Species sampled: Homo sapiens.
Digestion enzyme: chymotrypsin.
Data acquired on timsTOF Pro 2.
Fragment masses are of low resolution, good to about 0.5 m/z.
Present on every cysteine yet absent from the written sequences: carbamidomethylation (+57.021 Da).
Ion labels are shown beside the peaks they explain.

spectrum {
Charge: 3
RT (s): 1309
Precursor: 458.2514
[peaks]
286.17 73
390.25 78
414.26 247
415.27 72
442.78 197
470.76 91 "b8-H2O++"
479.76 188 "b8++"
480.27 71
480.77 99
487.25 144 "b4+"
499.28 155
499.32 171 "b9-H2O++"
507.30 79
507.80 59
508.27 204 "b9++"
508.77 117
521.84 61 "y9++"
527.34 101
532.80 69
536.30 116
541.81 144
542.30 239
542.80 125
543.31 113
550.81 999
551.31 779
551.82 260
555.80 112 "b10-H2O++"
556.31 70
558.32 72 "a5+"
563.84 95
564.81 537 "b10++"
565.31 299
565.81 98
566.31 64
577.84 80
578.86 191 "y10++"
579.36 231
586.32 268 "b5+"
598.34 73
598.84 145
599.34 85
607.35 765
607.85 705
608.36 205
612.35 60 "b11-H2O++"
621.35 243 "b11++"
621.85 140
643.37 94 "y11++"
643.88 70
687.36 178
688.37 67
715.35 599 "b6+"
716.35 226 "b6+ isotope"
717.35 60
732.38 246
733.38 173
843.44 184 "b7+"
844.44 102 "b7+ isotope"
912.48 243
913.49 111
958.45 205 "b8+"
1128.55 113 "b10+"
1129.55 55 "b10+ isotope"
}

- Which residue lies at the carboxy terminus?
  Leucine or isoleucine (L/I)

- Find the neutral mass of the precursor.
  Result 1371.732 Da; calc: (m/z − 1.00728) × 3.

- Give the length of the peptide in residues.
  12 residues in total.

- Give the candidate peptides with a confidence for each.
  SENRVEKDGLIL
Est. probability: 0.99

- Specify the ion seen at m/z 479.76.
  The peak at m/z 479.76 belongs to b8++, i.e. the first 8 residues (SENRVEKD), charge 2+.

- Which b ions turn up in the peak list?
  b4, b5, b6, b7, b8, b9, b10 and b11.

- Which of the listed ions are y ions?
  y9, y10 and y11.

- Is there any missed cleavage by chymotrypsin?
  Yes, 1: after L10.